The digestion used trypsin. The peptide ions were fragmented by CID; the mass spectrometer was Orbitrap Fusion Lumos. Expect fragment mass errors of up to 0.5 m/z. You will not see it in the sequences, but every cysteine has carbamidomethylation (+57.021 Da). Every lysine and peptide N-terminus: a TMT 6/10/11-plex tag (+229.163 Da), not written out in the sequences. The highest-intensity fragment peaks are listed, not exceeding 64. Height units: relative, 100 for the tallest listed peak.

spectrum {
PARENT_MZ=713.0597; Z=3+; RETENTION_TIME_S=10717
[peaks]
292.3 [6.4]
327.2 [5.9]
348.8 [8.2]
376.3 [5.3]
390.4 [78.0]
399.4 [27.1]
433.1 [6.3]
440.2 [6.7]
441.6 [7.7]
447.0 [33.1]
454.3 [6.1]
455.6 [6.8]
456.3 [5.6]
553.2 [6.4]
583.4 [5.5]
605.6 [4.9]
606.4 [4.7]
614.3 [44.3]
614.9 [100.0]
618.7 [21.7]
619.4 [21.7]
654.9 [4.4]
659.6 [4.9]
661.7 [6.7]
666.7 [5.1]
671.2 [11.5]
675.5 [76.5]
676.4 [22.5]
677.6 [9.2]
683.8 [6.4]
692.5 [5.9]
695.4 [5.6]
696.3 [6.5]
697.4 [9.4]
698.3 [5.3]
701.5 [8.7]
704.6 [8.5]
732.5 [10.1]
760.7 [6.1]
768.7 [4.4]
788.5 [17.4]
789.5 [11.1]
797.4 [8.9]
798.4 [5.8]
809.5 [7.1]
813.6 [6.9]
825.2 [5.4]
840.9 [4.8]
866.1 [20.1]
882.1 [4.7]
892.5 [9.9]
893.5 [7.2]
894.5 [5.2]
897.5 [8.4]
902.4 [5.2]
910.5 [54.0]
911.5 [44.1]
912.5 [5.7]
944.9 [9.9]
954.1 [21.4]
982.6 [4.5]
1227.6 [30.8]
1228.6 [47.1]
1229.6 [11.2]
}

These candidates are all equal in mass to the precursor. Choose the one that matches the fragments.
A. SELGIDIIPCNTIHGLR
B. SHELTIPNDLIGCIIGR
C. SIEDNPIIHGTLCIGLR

Answer: B
b and y ions matched to peaks: 5 for A, 18 for B and 8 for C.

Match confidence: 0.99
Assignments: b3^2 = 292.3; b4^2 = 348.8; b5^2 = 399.4; b2 = 454.3; b3 = 583.4; y11^2 = 614.3; b9^2 = 618.7; y12^2 = 671.2; b10^2 = 675.5; b4 = 696.3; y7 = 788.5; y7 M+1 = 789.5; b5 = 797.4; b5 M+1 = 798.4; b6-H2O = 892.5; b6-H2O M+1 = 893.5; b6 = 910.5; b15-H2O^2 or b15-NH3^2 = 944.9; y11 = 1227.6